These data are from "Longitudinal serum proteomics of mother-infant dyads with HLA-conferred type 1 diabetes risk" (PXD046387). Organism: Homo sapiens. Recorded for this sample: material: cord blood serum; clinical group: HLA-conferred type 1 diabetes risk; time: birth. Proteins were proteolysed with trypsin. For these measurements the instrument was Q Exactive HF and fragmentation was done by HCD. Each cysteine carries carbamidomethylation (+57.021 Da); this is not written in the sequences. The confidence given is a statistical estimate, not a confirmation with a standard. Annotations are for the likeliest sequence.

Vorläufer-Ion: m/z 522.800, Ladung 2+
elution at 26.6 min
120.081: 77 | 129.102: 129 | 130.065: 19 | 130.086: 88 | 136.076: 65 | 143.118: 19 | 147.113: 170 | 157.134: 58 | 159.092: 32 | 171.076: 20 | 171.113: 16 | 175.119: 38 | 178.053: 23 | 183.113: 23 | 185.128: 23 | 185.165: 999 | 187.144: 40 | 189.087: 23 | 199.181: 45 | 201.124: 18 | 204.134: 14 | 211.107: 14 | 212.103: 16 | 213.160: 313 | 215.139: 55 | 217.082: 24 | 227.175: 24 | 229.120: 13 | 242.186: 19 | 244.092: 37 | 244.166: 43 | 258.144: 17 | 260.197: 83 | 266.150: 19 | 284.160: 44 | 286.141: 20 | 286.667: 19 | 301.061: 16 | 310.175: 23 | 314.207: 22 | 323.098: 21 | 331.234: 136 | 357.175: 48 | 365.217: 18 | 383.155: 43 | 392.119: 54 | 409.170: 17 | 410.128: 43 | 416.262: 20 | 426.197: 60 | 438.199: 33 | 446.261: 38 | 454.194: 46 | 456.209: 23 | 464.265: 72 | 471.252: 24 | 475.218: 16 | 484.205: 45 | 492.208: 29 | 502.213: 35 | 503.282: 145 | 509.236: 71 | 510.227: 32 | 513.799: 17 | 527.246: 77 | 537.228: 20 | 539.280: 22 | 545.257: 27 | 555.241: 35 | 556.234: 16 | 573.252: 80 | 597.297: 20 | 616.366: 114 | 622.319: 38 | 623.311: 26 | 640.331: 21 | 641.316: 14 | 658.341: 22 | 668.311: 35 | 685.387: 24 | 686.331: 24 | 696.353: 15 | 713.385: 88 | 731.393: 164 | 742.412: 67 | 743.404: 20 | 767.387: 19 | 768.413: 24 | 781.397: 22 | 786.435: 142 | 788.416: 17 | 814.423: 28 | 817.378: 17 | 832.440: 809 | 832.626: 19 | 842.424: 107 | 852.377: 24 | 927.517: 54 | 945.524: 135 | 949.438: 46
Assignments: 147.113 y1 | 260.197 y2 | 331.234 y3 | 446.261 y4 | 503.282 y5 | 616.366 y6 | 731.393 y7 | 832.440 y8 | 945.524 y9 | 213.160 b2 | 314.207 b3 | 129.102 y1-H2O | 130.086 y1-NH3 | 242.186 y2-H2O | 713.385 y7-H2O | 814.423 y8-H2O | 927.517 y9-H2O | 464.265 y9-H2O²⁺ | 696.353 b7-H2O | 767.387 b8-H2O | 185.165 a2 | 513.799 p-H2O²⁺ | 143.118 LG-CO internal | 157.134 AI-CO internal | 171.113 LG internal | 185.128 AI internal | 187.144 LT-CO internal | 189.087 TS(+27.99)-CO internal | 201.124 S(+27.99)L-CO internal | 211.107 S(+27.99)L-H2O internal | 215.139 LT internal | 217.082 TS(+27.99) internal | 229.120 S(+27.99)L internal | 244.092 GDA internal | 286.141 S(+27.99)LG internal | 357.175 LGDA internal
Assignment: VLTS(+27.99)LGDAIK, strong
Modifications: formylation on S4
Formula: C46H81N11O16
Theoretical neutral mass: 1043.5863 Da
Share of listed intensity explained: 65%
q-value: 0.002
Organism: Homo sapiens